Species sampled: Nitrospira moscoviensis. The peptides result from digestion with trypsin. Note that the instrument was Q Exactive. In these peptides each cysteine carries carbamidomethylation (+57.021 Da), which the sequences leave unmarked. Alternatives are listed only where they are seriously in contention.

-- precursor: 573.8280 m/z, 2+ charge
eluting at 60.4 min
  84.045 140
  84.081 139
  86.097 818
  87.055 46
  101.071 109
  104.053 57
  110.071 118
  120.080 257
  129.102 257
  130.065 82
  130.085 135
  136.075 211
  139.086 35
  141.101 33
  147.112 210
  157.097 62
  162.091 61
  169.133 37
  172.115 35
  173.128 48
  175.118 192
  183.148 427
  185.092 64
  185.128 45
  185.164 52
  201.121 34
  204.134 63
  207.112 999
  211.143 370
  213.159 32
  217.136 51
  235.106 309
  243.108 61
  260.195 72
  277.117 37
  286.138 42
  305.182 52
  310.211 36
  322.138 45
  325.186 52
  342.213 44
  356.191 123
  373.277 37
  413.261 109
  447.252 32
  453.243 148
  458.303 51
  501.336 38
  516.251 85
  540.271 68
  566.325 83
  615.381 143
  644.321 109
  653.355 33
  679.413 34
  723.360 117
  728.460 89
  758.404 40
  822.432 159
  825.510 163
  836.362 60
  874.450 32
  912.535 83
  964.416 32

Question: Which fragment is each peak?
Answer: 147.112 y1 +K, 260.195 y2 +I, 373.277 y3 +I, 501.336 y4 +Q, 615.381 y5 +N, 728.460 y6 +I, 825.510 y7 +P, 413.261 y7++, 912.535 y8 +S, 235.106 b2 +SF, 322.138 b3 +S, 129.102 y1-H2O, 130.085 y1-NH3, 207.112 a2, 157.097 int. SP-CO, 185.092 int. SP, 243.108 int. NQ, 325.186 int. PIN, 356.191 int. INQ, 453.243 int. PINQ, 566.325 int. PINQI, 679.413 int. PINQII, 84.045 immonium Q-NH3, 84.081 immonium K-NH3, 86.097 immonium L/I, 87.055 immonium N, 101.071 immonium Q, 120.080 immonium F

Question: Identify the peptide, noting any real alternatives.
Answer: SFSPINQIIK, probability 0.99
Looks chimeric with: LPIVFEAATGK, 2+, precursor 573.33. Ions: 204.134 y2, 211.143 b2, 305.182 y3, 447.252 y5, 723.360 y7, 822.432 y8